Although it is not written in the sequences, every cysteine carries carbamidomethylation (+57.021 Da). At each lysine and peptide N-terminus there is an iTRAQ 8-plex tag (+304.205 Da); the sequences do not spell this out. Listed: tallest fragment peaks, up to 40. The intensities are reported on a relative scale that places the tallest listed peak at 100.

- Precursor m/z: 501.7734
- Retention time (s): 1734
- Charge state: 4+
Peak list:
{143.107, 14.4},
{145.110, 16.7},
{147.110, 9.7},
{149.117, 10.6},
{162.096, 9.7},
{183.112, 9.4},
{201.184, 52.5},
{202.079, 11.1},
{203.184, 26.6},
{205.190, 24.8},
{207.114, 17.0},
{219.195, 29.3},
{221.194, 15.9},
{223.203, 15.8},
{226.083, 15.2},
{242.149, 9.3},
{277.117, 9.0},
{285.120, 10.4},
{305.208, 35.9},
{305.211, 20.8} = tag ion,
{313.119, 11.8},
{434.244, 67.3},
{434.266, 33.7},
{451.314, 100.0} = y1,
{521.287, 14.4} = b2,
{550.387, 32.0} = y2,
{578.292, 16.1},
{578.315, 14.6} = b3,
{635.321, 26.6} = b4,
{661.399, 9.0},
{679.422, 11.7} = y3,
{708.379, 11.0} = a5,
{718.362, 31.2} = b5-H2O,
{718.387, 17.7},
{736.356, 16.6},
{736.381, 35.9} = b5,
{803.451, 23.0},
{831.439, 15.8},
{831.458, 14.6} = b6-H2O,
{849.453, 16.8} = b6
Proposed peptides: {"ESGGTLQNSFEVK": 0.99}
Modifications: only the fixed ones | Molecular formula: C73[13C]14H142N22[15N]2O29 | Precursor error: -7.0 ppm | Backbone bonds with an ion: 8 of 12 | Source protein: Pregnancy zone protein-like (PZP, A0ABI7YCX2) | Residues: 207-219 | Taxon: Felis catus | Measured neutral mass: 2003.064 Da

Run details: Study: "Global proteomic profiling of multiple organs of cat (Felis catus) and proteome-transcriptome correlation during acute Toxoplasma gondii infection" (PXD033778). Sample species: Felis catus. Recorded for this sample: time: 7 days post-infection. Digestion was done with trypsin. The spectra were recorded on TripleTOF 5600.